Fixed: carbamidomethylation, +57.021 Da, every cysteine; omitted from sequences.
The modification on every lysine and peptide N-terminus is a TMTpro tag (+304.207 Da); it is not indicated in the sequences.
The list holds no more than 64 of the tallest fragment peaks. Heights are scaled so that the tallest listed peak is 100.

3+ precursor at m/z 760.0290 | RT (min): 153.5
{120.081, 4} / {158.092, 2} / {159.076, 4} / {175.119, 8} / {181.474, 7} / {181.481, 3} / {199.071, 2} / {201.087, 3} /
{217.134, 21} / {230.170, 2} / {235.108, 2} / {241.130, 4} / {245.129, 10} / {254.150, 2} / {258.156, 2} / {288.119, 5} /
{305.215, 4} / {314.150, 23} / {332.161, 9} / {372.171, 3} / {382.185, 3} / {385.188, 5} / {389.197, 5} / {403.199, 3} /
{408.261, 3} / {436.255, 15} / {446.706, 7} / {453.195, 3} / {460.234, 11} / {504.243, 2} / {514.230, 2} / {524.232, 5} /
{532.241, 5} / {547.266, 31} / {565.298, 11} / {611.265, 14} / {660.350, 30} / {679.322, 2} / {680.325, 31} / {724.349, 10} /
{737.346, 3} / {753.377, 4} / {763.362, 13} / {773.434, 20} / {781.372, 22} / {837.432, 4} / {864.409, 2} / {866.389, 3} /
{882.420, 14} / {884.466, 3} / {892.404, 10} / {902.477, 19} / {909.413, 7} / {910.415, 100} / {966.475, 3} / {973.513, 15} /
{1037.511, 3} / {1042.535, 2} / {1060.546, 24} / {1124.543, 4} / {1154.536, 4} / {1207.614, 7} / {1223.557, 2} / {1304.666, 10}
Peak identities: 175.12: y1 | 453.20: y3 | 524.23: y4 | 611.27: y5 | 724.35: y6 | 837.43: y7 | 966.48: y8 | 1037.51: y9 | 1124.54: y10 | 436.26: b1 | 565.30: b2 | 680.33: b3 | 781.37: b4 | 910.42: b5 | 1154.54: b7 | 158.09: y1-17 | 258.16: y2-64 | 389.20: y3-64 | 460.23: y4-64 | 547.27: y5-64 | 660.35: y6-64 | 773.43: y7-64 | 902.48: y8-64 | 973.51: y9-64 | 1060.55: y10-64 | 1207.61: y11-64 | 1304.67: y12-64 | 763.36: b4-18 | 892.40: b5-18 | 1223.56: b8-18 | 408.26: a1 | 753.38: a4 | 882.42: a5 | 159.08: internal-SA | 201.09: internal-AE | 217.13: internal-PF-28 | 235.11: internal-FS | 245.13: internal-PF | 288.12: internal-SAE | 314.15: internal-PFS-18 | 332.16: internal-PFS | 403.20: internal-PFSA | 532.24: internal-PFSAE | 120.08: imm F | 305.22: cleaved tag
Call: MEDTEPFSAELLSAMM[Oxidation]R, tentative; or MEDTEPFSAELLSAM[Oxidation]MR, tentative
These differ only in where the modification sits.
Observed mass: 2277.065 Da

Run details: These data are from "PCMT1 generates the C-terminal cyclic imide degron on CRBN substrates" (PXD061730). The study covers Homo sapiens and Mus musculus. Conditions of this sample: run type: fraction series; material: hippocampus; tmt channels: wild type and Crbn knockout mice (4 each); fraction: 10. Proteins were digested with trypsin. Data were collected with HCD fragmentation on Orbitrap Eclipse.